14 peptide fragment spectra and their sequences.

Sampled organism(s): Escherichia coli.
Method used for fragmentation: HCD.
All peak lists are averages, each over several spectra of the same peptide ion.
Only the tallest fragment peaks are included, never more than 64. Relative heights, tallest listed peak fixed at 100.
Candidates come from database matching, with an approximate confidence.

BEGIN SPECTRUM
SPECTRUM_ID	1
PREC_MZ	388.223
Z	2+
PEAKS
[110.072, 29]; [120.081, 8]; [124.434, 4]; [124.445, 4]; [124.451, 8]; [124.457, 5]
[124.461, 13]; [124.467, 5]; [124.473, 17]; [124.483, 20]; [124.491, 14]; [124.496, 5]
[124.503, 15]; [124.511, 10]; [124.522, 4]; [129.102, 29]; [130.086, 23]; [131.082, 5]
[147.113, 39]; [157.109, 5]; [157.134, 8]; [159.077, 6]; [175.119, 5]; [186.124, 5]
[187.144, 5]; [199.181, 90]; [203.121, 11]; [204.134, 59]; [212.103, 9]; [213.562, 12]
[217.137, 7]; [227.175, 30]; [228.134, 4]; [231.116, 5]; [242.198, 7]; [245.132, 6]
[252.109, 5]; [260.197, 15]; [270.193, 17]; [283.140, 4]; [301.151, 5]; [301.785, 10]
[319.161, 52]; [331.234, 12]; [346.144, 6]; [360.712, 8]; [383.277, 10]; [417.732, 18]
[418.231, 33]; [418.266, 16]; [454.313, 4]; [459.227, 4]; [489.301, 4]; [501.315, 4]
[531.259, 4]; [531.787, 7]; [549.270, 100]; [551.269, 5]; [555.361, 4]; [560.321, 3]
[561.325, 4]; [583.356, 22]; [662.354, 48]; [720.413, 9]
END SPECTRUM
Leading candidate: ILMVDGK, 99%
Modifications: none
Residues the ladder does not order: none
Fragment annotation: [(549.270, "y5+"), (199.181, "a2+"), (204.134, "y2+"), (319.161, "y3+"), (662.354, "y6+"), (147.113, "y1+"), (418.231, "y4+"), (227.175, "b2+"), (129.102, "y1-H2O+"), (130.086, "y1-NH3+"), (203.121, "internal MV-CO"), (217.137, "internal LM-CO"), (245.132, "internal LM"), (346.144, "internal MVD"), (231.116, "internal MV"), (186.124, "y2-H2O+"), (301.151, "y3-H2O+"), (459.227, "internal LMVD"), (531.259, "y5-H2O+")]

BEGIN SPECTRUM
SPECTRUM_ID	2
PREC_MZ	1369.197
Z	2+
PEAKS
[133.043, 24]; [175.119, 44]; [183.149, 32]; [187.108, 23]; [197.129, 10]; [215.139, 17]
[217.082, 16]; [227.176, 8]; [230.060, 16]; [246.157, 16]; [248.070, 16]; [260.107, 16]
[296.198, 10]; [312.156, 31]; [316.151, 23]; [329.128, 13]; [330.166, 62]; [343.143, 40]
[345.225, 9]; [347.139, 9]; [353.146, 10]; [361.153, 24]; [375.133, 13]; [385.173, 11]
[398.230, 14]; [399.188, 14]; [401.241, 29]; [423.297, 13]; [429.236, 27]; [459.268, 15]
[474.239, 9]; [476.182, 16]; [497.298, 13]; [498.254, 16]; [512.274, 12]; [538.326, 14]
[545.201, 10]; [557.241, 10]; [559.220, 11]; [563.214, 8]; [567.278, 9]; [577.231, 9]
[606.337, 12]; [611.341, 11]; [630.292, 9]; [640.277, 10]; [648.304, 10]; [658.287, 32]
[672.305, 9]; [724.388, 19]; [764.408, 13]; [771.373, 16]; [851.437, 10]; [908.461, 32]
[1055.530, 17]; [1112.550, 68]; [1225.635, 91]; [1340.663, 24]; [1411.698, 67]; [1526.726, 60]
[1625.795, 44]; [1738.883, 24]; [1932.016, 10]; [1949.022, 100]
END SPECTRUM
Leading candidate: ITDVC(cam)SLPLLVDADIGFGSSAFNVAR, 99%
Modifications: carbamidomethylation on C5
Residues the ladder does not order: I1-T2, C5-L7, P8-L9, L10-V11, S20-A21
Fragment annotation: [(1949.022, "y19+"), (1225.635, "y12+"), (1112.550, "y11+"), (1411.698, "y14+"), (330.166, "b3+"), (1526.726, "y15+"), (175.119, "y1+"), (343.143, "internal C(cam)SL-H2O"), (908.461, "y9+"), (658.287, "b6-H2O+"), (312.156, "b3-H2O+"), (401.241, "a4+"), (429.236, "b4+"), (1340.663, "y13+"), (361.153, "internal C(cam)SL"), (1738.883, "y17+"), (133.043, "imm C(cam)"), (316.151, "internal TDV"), (215.139, "b2+"), (1055.530, "y10+"), (260.107, "internal VC(cam)"), (476.182, "internal TDVC(cam)"), (248.070, "internal C(cam)S"), (771.373, "b7-H2O+"), (246.157, "y2+"), (230.060, "internal C(cam)S-H2O"), (217.082, "internal TD"), (459.268, "y4+"), (538.326, "internal PLLVD"), (423.297, "internal PLLV"), (329.128, "internal VC(cam)S-H2O"), (375.133, "internal DVC(cam)"), (764.408, "y7+"), (606.337, "y5+"), (851.437, "y8+"), (197.129, "b2-H2O+"), (347.139, "internal VC(cam)S"), (345.225, "y3+"), (227.176, "internal LL")]

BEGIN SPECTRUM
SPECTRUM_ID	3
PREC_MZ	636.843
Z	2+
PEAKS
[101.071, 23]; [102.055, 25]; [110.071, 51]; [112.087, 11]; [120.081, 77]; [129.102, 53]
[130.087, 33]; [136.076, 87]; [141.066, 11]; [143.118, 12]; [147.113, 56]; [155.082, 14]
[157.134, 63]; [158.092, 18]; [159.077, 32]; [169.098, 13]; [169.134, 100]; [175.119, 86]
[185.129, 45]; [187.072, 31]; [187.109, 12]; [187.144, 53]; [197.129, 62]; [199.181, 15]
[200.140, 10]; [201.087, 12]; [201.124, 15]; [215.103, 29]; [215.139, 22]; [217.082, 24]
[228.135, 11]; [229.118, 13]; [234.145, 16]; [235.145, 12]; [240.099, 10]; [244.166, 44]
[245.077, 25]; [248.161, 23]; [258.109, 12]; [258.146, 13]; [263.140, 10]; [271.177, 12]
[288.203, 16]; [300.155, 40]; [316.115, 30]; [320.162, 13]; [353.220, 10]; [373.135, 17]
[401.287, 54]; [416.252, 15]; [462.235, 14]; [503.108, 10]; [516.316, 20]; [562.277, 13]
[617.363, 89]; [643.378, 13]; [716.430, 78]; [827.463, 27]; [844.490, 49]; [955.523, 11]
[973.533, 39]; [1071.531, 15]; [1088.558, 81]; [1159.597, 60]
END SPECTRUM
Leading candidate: IADEQVTDILR, 99%
Modifications: none
Residues the ladder does not order: none
Fragment annotation: [(617.363, "y5+"), (175.119, "y1+"), (1088.558, "y9+"), (716.430, "y6+"), (157.134, "a2+"), (1159.597, "y10+"), (401.287, "y3+"), (844.490, "y7+"), (185.129, "b2+"), (300.155, "b3+"), (973.533, "y8+"), (316.115, "internal ADE"), (827.463, "y7-NH3+"), (102.055, "imm E"), (101.071, "imm Q"), (516.316, "y4+"), (158.092, "y1-NH3+"), (373.135, "internal DEQ"), (288.203, "y2+"), (1071.531, "y9-NH3+"), (271.177, "y2-NH3+"), (112.087, "imm R-NH3"), (955.523, "y8-H2O+")]

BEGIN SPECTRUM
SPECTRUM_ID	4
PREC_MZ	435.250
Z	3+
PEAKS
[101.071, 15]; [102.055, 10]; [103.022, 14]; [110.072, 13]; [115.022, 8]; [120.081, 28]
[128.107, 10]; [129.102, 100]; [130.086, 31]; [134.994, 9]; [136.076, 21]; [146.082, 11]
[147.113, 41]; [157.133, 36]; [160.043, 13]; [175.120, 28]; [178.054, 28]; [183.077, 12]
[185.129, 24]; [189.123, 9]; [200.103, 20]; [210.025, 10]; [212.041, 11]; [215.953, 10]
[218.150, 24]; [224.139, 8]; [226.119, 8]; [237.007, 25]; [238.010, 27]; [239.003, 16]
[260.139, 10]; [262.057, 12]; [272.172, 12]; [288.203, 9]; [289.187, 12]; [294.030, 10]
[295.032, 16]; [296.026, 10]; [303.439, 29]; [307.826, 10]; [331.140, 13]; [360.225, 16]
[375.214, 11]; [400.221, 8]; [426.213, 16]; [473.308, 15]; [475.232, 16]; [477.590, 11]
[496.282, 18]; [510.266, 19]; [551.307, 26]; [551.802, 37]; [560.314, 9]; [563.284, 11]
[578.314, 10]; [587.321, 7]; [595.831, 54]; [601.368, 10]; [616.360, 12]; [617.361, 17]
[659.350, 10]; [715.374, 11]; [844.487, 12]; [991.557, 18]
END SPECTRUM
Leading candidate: IAQFDKQLAAAK, 99%
Modifications: none
Residues the ladder does not order: D5-K6
Fragment annotation: [(129.102, "y1-H2O+"), (595.831, "y11++"), (147.113, "y1+"), (551.802, "y10-NH3++"), (157.133, "a2+"), (130.086, "y1-NH3+"), (120.081, "imm F"), (551.307, "y10-H2O++"), (218.150, "y2+"), (185.129, "b2+"), (496.282, "y9++"), (991.557, "y9+"), (360.225, "y4+"), (101.071, "imm Q"), (473.308, "y5+"), (289.187, "y3+"), (844.487, "y8+"), (601.368, "y6+"), (560.314, "y10++"), (587.321, "y11-NH3++")]

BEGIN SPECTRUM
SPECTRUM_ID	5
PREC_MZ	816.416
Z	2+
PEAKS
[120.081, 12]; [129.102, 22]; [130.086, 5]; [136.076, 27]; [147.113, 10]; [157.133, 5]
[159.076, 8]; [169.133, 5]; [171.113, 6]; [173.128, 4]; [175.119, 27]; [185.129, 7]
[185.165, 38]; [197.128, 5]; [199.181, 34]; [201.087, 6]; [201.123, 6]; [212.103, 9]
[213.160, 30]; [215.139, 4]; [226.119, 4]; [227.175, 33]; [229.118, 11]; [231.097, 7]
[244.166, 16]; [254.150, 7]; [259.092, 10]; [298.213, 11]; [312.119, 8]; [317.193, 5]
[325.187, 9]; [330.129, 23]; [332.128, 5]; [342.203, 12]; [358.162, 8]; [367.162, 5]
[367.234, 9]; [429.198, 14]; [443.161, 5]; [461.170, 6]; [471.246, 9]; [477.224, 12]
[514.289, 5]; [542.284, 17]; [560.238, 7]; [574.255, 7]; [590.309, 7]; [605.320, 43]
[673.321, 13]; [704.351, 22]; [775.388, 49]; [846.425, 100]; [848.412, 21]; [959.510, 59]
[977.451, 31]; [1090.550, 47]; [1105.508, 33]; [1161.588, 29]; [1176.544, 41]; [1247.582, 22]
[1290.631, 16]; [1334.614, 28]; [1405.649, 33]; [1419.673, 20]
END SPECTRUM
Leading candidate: IVEEAMIAANIC(cam)AAR, 99%
Modifications: carbamidomethylation on C12
Residues the ladder does not order: I1-V2
Fragment annotation: [(846.425, "y8+"), (959.510, "y9+"), (775.388, "y7+"), (1090.550, "y10+"), (185.165, "a2+"), (213.160, "b2+"), (1161.588, "y11+"), (175.119, "y1+"), (330.129, "internal EEA"), (704.351, "y6+"), (1419.673, "y13+"), (542.284, "b5+"), (1290.631, "y12+"), (429.198, "internal VEEA"), (673.321, "b6+"), (477.224, "y4+"), (342.203, "b3+"), (229.118, "internal VE"), (259.092, "internal EE"), (471.246, "b4+"), (312.119, "internal EEA-H2O"), (358.162, "internal VEE"), (231.097, "internal EE-CO"), (590.309, "y5+"), (185.129, "internal IA"), (201.123, "internal VE-CO"), (201.087, "internal EA"), (461.170, "internal EEAM"), (514.289, "a5+"), (317.193, "y3+"), (332.128, "internal EAM"), (157.133, "internal IA-CO")]

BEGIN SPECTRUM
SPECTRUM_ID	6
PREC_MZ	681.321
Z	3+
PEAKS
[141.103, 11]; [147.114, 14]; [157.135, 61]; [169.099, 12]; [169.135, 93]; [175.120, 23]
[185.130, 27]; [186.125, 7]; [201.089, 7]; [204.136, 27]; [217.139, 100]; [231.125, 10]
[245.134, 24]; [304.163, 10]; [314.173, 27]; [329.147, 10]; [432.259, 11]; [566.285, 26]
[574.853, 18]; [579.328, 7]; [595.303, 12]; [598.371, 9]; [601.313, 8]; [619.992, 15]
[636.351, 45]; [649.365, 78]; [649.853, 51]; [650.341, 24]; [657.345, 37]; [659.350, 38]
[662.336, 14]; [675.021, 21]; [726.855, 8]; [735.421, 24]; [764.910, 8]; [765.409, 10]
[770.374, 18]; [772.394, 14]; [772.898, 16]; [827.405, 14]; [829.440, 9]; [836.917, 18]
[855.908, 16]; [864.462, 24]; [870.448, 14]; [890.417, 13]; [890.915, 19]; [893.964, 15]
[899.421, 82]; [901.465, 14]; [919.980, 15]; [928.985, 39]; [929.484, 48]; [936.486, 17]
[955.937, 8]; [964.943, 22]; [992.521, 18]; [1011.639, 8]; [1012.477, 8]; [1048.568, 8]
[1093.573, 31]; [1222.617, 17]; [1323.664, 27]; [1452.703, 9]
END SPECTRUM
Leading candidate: IMSGNSETETQEVGFKER, 99%
Modifications: none
Residues the ladder does not order: G4-N5
Fragment annotation: [(217.139, "a2+"), (899.421, "y16++"), (636.351, "y5+"), (1093.573, "y9+"), (1323.664, "y11+"), (864.462, "y7+"), (245.134, "b2+"), (735.421, "y6+"), (175.120, "y1+"), (964.943, "y17++"), (890.915, "y16-NH3++"), (992.521, "y8+"), (770.374, "y13++"), (1222.617, "y10+"), (855.908, "y15++"), (662.336, "y11++"), (890.417, "y16-H2O++"), (432.259, "y3+"), (304.163, "y2+"), (1452.703, "y12+"), (726.855, "y12++"), (955.937, "y17-H2O++"), (579.328, "y4+")]

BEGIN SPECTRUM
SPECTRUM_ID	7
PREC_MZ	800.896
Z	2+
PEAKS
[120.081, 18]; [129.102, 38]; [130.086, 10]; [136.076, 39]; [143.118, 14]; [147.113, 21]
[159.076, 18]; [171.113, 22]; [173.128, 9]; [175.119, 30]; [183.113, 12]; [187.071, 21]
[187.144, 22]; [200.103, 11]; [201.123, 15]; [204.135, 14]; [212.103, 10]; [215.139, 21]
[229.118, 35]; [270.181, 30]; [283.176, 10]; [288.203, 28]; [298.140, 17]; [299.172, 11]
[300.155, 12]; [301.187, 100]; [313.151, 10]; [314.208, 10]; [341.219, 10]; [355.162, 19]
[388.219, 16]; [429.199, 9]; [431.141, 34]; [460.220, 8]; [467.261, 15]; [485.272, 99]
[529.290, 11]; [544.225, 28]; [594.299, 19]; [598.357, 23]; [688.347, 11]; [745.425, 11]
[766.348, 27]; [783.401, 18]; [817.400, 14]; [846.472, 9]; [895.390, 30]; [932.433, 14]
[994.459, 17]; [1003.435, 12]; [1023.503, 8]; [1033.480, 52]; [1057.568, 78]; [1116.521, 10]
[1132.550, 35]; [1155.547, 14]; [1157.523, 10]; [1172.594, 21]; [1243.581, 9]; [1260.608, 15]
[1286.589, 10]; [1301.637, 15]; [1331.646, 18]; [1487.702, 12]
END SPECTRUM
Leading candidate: IN(deam)AEDPNTFLPSPGK, 99%
Modifications: deamidation on N2
Residues the ladder does not order: P6-N7
Fragment annotation: [(301.187, "y3+"), (485.272, "y5+"), (1057.568, "y10+"), (129.102, "y1-H2O+"), (229.118, "b2+"), (431.141, "internal N(deam)AED"), (544.225, "b5+"), (598.357, "y6+"), (147.113, "y1+"), (1172.594, "y11+"), (187.071, "internal N(deam)A"), (120.081, "imm F"), (159.076, "internal N(deam)A-CO"), (388.219, "y4+"), (1301.637, "y12+"), (201.123, "a2+"), (467.261, "y5-H2O+"), (204.135, "y2+"), (1003.435, "b9+"), (1487.702, "y14+"), (300.155, "b3+"), (745.425, "y7+"), (529.290, "y10++"), (130.086, "y1-NH3+"), (1116.521, "b10+"), (212.103, "internal PN"), (283.176, "y3-H2O+"), (313.151, "internal PNT"), (846.472, "y8+"), (429.199, "b4+"), (460.220, "internal PNTF")]

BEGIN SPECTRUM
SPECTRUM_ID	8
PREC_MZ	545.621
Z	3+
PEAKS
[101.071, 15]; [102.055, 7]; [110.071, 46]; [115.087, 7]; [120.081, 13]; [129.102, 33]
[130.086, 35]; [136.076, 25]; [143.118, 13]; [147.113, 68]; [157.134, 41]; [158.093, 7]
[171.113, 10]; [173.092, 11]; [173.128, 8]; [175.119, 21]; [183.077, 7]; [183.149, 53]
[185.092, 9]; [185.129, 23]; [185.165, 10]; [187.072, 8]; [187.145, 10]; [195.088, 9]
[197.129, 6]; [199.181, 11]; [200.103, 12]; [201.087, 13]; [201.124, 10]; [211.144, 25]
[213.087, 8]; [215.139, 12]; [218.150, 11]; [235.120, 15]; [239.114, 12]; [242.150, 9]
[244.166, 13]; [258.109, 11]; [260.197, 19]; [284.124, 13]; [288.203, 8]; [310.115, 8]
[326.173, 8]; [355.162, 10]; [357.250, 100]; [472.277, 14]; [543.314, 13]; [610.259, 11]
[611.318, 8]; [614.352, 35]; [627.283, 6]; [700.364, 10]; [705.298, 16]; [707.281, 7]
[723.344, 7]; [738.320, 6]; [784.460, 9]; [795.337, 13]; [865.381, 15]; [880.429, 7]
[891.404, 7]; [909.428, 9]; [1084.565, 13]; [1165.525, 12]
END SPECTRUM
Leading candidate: IAQTHGDQGLAADPIK, 99%
Modifications: none
Residues the ladder does not order: I1-A2, Q3-T4, G6-D7, G9-L10
Fragment annotation: [(357.250, "y3+"), (147.113, "y1+"), (183.149, "internal PI-CO"), (110.071, "imm H"), (157.134, "a2+"), (614.352, "y6+"), (130.086, "y1-NH3+"), (129.102, "y1-H2O+"), (211.144, "internal PI"), (185.129, "b2+"), (260.197, "y2+"), (101.071, "imm Q"), (472.277, "y4+"), (543.314, "y5+"), (284.124, "internal ADP"), (143.118, "internal GL-CO"), (1084.565, "y11+"), (200.103, "internal AQ"), (239.114, "internal TH"), (258.109, "internal AAD"), (355.162, "internal AADP"), (171.113, "internal GL"), (195.088, "internal HG"), (242.150, "internal GLA"), (784.460, "y8+"), (185.092, "internal DP-CO"), (187.072, "internal AD"), (213.087, "internal DP"), (611.318, "y12++"), (326.173, "internal DPI"), (310.115, "internal HGD"), (891.404, "b9-NH3+"), (723.344, "b7+")]

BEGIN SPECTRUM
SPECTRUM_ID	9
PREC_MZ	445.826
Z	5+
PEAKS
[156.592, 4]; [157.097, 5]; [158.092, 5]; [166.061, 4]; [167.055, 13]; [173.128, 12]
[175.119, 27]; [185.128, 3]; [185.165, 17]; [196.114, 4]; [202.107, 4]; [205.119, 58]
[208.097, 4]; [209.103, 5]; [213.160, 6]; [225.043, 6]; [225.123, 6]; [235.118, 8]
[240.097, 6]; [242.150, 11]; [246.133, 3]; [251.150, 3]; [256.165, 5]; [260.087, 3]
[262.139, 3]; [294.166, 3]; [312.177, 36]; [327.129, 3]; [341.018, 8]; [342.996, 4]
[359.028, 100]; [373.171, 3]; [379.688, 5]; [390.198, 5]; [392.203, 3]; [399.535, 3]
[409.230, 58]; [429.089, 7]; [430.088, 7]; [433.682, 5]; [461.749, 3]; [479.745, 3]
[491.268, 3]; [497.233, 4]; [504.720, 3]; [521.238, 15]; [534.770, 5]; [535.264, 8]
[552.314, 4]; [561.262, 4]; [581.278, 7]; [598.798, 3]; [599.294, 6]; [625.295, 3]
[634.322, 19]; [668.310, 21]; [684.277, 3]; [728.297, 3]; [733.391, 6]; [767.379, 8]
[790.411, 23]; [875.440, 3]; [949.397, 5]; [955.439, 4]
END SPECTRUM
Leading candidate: IQQSINALHQHGMVSGDPHR, 90%
Modifications: none
Residues the ladder does not order: I1-Q2, Q3-H11, G12-M13, G16-D17
Fragment annotation: [(205.119, "y3++"), (409.230, "y3+"), (312.177, "y2+"), (175.119, "y1+"), (668.310, "y6+"), (242.150, "b2+"), (767.379, "y7+"), (581.278, "y5+"), (225.123, "b2-NH3+"), (158.092, "y1-NH3+"), (156.592, "y2++"), (955.439, "y9+"), (552.314, "b5-H2O+"), (260.087, "internal SGD"), (294.166, "y2-H2O+"), (392.203, "y3-NH3+")]

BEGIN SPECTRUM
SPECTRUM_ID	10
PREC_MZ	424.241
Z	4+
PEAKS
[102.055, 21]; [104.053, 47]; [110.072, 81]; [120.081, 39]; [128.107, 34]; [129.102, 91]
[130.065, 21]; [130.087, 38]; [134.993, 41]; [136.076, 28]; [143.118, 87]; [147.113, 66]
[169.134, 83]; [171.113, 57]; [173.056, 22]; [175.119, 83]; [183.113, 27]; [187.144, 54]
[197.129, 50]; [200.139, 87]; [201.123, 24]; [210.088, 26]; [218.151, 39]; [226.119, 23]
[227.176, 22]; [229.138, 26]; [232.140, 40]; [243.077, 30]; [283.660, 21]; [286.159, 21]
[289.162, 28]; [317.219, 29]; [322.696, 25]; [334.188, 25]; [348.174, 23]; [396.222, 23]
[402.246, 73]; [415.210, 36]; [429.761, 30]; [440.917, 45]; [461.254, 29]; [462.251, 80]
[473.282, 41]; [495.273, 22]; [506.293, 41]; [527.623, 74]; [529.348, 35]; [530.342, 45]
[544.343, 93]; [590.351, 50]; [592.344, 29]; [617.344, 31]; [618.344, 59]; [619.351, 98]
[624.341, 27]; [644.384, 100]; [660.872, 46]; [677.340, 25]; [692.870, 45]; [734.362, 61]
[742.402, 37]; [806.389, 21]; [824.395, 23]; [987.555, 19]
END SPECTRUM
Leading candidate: IPVHM(ox)IETINKLNR, 99%
Modifications: oxidation on M5
Residues the ladder does not order: M5-I6, T8-I9
Fragment annotation: [(644.384, "y5+"), (175.119, "y1+"), (110.072, "imm H"), (462.251, "y11+++"), (527.623, "y13+++"), (402.246, "y3+"), (104.053, "imm M"), (660.872, "y11-CH4SO++"), (530.342, "y4+"), (692.870, "y11++"), (742.402, "y12++"), (429.761, "y7++"), (592.344, "y10-CH4SO++"), (289.162, "y2+"), (624.341, "y10++"), (322.696, "y5++"), (334.188, "internal PVH"), (495.273, "y12+++"), (102.055, "imm E"), (987.555, "y8+")]

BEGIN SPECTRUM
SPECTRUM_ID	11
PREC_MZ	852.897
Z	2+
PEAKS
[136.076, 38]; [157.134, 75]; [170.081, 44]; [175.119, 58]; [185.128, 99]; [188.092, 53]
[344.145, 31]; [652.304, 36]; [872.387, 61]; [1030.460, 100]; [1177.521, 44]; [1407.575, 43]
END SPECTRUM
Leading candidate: IAIDDFGTGYANYER, 99%
Modifications: none
Residues the ladder does not order: I1-A2, G7-T8, G9-Y10, A11-E14
Fragment annotation: [(1030.460, "y9+"), (185.128, "b2+"), (157.134, "a2+"), (872.387, "y7+"), (175.119, "y1+"), (1177.521, "y10+"), (1407.575, "y12+"), (136.076, "imm Y"), (652.304, "y5+"), (344.145, "internal IDD")]

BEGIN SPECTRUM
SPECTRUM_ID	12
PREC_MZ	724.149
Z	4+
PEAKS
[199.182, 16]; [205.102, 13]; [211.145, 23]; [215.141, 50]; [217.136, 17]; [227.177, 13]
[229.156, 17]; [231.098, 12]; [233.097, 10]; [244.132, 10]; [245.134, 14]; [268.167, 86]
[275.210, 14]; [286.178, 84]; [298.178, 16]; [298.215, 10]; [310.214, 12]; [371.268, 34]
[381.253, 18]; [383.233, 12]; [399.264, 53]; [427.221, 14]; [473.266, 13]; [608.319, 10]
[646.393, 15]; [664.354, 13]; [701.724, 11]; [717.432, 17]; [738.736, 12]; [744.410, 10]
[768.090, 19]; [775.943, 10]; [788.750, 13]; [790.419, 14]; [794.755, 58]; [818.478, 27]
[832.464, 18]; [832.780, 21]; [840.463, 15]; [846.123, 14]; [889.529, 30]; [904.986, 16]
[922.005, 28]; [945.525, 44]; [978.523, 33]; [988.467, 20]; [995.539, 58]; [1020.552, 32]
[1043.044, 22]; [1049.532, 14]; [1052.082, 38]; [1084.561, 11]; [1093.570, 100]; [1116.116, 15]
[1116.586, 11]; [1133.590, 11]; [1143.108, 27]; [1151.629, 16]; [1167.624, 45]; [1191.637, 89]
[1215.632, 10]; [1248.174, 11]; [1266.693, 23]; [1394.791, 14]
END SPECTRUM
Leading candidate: ITAILPVTEFEEGVKVFMATANGTVKK, 99%
Modifications: none
Residues the ladder does not order: I1-T2, G13-V14, M18-A19, N22-V25
Fragment annotation: [(1093.570, "y20++"), (1191.637, "y22++"), (268.167, "b3-H2O+"), (286.178, "b3+"), (794.755, "y22+++"), (399.264, "b4+"), (215.141, "b2+"), (1167.624, "y11+"), (371.268, "a4+"), (978.523, "y18++"), (1020.552, "y10+"), (818.478, "y8+"), (1143.108, "y21++"), (211.145, "internal LP"), (1266.693, "y12+"), (1043.044, "y19++"), (381.253, "b4-H2O+"), (717.432, "y7+"), (199.182, "internal IL-CO"), (904.986, "y17++"), (298.178, "internal PVT"), (646.393, "y6+"), (840.463, "y16++"), (427.221, "internal PVTE"), (1394.791, "y13+"), (275.210, "y2+"), (227.177, "internal IL"), (231.098, "internal TE"), (310.214, "internal LPV"), (1248.174, "y23++"), (1084.561, "y20-H2O++"), (775.943, "y15++"), (298.215, "internal AIL"), (244.132, "internal ATA")]

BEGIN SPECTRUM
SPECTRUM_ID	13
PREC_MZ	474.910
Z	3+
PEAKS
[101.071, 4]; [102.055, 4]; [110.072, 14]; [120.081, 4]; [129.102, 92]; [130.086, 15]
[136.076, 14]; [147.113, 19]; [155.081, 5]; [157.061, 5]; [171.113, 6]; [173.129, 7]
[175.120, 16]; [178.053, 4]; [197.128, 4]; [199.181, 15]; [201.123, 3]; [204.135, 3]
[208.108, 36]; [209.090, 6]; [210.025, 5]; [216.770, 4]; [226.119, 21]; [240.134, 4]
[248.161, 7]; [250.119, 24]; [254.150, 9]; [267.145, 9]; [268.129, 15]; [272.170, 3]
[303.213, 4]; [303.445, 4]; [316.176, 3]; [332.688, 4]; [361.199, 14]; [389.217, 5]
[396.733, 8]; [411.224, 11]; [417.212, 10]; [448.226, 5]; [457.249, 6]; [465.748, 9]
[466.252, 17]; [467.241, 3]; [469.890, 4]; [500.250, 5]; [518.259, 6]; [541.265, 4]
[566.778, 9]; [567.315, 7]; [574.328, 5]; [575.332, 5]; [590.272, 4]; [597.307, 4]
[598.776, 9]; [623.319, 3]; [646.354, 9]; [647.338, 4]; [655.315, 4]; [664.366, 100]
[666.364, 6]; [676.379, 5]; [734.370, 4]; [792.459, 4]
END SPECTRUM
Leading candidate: IIDSM(ox)IHAAHNGK, 99%
Modifications: oxidation on M5
Residues the ladder does not order: S4-I6, A8-N11
Fragment annotation: [(129.102, "y1-H2O+"), (147.113, "y1+"), (130.086, "y1-NH3+"), (199.181, "a2+"), (110.072, "imm H"), (411.224, "b4-H2O+"), (598.776, "y11++"), (566.778, "y11-CH4SO++"), (590.272, "y11-NH3++"), (734.370, "y7+"), (597.307, "y6+"), (655.315, "y12++"), (541.265, "y10++"), (623.319, "y12-CH4SO++"), (204.135, "y2+")]

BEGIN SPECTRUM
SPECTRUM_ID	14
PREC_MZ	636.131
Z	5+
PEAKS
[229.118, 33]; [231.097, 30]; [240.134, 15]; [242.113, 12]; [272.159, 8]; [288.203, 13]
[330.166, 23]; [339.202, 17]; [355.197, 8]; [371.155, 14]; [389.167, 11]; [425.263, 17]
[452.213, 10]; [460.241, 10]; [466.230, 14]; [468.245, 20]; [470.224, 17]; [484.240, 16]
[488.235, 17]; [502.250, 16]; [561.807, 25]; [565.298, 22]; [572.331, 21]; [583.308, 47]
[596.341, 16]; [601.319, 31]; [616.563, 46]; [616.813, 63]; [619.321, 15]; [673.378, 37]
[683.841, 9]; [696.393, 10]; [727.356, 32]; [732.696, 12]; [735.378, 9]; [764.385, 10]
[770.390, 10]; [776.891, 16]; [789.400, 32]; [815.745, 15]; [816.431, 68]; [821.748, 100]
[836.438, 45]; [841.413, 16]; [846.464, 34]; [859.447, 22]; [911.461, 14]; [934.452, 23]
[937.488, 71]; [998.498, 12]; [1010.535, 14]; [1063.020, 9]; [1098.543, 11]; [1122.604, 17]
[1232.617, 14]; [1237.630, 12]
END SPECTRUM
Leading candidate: IGTTEVIPGLAEKWEVSEDGKTYTFHLR, 99%
Modifications: none
Residues the ladder does not order: I1-T3, T4-E5, G20-K21, L27-R28
Fragment annotation: [(821.748, "y21+++"), (937.488, "y7+"), (583.308, "b6-H2O+"), (836.438, "y6+"), (673.378, "y5+"), (229.118, "internal EV"), (789.400, "y20+++"), (727.356, "y12++"), (601.319, "b6+"), (231.097, "internal TE"), (561.807, "y9++"), (934.452, "y15++"), (330.166, "internal TEV"), (859.447, "y22+++"), (572.331, "y4+"), (468.245, "internal PGLAE"), (425.263, "y3+"), (1122.604, "y9+"), (339.202, "internal PGLA"), (596.341, "internal PGLAEK"), (776.891, "y13++"), (502.250, "b5+"), (484.240, "b5-H2O+"), (841.413, "y14++"), (619.321, "y10++"), (288.203, "y2+"), (998.498, "y16++"), (1237.630, "y10+"), (732.696, "y18+++"), (389.167, "internal GTTE"), (1098.543, "y18++"), (770.390, "y19+++"), (696.393, "b7-H2O+"), (460.241, "y7-H2O++"), (1063.020, "y17++"), (683.841, "y11++"), (355.197, "b4-H2O+"), (272.159, "b3+")]